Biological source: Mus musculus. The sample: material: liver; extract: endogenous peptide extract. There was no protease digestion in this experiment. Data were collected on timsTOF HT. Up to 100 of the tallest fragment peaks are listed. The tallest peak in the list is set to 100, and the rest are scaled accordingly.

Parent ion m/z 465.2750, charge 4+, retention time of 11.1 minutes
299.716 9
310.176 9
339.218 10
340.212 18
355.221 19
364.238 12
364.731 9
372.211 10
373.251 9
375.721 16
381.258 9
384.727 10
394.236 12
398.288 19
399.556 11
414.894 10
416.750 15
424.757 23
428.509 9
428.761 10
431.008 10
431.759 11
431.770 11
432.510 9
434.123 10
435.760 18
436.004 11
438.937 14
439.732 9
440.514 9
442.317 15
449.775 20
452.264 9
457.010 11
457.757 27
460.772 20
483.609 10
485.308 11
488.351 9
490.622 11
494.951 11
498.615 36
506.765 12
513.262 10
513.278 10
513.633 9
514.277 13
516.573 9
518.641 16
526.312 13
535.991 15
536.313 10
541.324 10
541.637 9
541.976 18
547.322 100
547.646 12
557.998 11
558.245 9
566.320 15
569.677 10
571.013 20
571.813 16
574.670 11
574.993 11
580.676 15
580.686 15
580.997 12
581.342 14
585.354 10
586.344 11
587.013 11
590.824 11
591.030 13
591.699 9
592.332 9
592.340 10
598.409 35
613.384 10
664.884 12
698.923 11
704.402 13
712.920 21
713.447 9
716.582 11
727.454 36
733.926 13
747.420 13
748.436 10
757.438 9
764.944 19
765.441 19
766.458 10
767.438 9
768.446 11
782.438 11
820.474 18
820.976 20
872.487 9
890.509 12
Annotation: 566.320 -> y9++; 591.030 -> y14+++; 598.409 -> b5; 727.454 -> b6 +E; 890.509 -> b7 +Y; 592.340 -> b9++ +HR; 712.920 -> b11++ +LQ; 820.474 -> b13++ +SK; 547.322 -> b13+++; 820.976 -> y13-NH3++; 339.218 -> b3-H2O; 355.221 -> b6-H2O++; 872.487 -> b7-H2O; 704.402 -> b11-NH3++; 747.420 -> b12-H2O++; 460.772 -> precursor-H2O++++; 398.288 -> int RLK
Best hit: SLRLKEYHRLQSKVT [0.90]
Elemental formula: C82H140N26O23
Calculated mass: 1857.0585 Da
Mass error: +6.7 ppm
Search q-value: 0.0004
From protein: Argininosuccinate synthase (Ass1, P16460)
Protein positions: 396-410
Protein's organism: Mus musculus
Residues whose order the peaks leave open: L2-K5, H8-R9, L10-Q11, S12-K13, V14-T15